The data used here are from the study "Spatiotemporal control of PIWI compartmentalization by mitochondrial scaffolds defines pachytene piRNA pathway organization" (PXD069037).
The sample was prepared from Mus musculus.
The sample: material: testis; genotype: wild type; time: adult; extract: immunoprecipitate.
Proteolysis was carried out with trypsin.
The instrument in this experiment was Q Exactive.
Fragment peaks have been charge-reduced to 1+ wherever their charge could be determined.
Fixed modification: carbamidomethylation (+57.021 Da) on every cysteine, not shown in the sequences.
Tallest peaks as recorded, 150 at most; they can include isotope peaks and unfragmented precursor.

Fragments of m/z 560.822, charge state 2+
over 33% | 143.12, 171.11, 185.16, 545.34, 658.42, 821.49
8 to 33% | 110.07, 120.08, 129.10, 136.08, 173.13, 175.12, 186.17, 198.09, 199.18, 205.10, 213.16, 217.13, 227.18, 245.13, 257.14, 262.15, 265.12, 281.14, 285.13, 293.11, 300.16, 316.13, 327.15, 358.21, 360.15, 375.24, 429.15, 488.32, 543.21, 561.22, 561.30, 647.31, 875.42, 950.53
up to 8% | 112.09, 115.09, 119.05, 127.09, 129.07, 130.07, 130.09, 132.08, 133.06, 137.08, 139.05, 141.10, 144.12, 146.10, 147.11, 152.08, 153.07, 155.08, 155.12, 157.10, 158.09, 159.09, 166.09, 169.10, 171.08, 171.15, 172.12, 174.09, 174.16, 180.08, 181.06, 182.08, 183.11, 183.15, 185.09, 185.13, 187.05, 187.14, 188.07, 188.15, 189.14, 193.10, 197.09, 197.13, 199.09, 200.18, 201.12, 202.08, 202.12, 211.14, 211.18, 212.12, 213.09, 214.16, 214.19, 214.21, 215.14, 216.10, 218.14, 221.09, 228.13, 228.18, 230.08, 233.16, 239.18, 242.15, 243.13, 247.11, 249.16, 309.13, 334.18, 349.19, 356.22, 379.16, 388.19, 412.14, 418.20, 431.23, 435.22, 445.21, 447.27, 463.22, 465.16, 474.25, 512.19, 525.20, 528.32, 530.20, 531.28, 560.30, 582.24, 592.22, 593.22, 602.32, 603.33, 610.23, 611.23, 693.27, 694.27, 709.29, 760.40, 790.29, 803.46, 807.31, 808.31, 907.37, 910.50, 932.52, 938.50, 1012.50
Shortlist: {"IEGYILEKR": "good, 95%"}
PTMs: none
Formula: C51H85N13O15
Monoisotopic mass: 1119.6288 Da
Share of listed intensity explained: 25%
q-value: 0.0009
Observed mass: 1119.629 Da
Specificity: one end was not made by the enzyme
Order taken from the database: I1-E2, L6-K8
Identified fragments: R-NH3 immonium = 112.09; Y immonium = 136.08; Y immonium iso1 = 137.08; y1-NH3 = 158.09; y1 = 175.12; a2 = 215.14; b2 = 243.13; b3 = 300.16; int(GYI) = 334.18; int(ILE) = 356.22; a4 = 435.22; b4-H2O = 445.21; b4 = 463.22; y4-NH3 = 528.32; y4 = 545.34; y5 = 658.42; y6 = 821.49